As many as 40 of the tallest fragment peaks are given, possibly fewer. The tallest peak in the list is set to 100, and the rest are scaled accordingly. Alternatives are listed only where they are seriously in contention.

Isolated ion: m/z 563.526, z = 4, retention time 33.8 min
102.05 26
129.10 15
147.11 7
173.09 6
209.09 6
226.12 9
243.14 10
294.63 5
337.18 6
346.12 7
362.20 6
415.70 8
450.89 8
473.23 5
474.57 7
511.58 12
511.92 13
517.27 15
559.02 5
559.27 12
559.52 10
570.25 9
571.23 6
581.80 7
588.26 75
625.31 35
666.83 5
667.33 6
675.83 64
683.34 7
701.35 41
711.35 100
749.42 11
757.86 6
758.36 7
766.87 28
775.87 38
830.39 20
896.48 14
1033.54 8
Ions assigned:
y1 147.11
y3 362.20
y6 749.42
y7 896.48
y8 1033.54
y8^2 517.27
y9^2 581.80
y10^2 625.31
y11^2 675.83
y11^3 450.89
y12^2 711.35
y12^3 474.57
y13^2 775.87
b2 243.14
b4 473.23
b5 588.26
b5^2 294.63
b6 701.35
b7 830.39
b7^2 415.70
y1-H2O 129.10
y3-NH3^2 173.09
y11-H2O^2 666.83
y13-H2O^2 766.87
b2-NH3 226.12
b5-H2O 570.25
b5-NH3 571.23
b6-H2O 683.34
p-H2O^4 559.02
p-NH3^4 559.27
internal TED 346.12
immonium E 102.05
p-NH3^4 M+1 559.52
y11-H2O^2 M+1 667.33
Hits:
1. NKTEDLEATSEHFK(cam)TTSQK - 70%
2. other - 30%
Observed mass: 2250.075 Da

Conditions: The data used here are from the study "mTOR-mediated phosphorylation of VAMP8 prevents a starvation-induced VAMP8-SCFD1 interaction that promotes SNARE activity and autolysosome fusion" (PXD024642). This sample is of Homo sapiens origin. ZZ-VAMP8-Flag tandem affinity purification (IgG beads, TEV cleavage, Flag beads) from HEK293T; in-gel or filter-aided trypsin digestion, C18 desalting; Easy-nLC 1000 C18 nanoLC, LTQ Orbitrap ETD, HCD MS/MS. Protease for the digest: trypsin. Mass spectrometer: LTQ Orbitrap. Fragmentation method: HCD.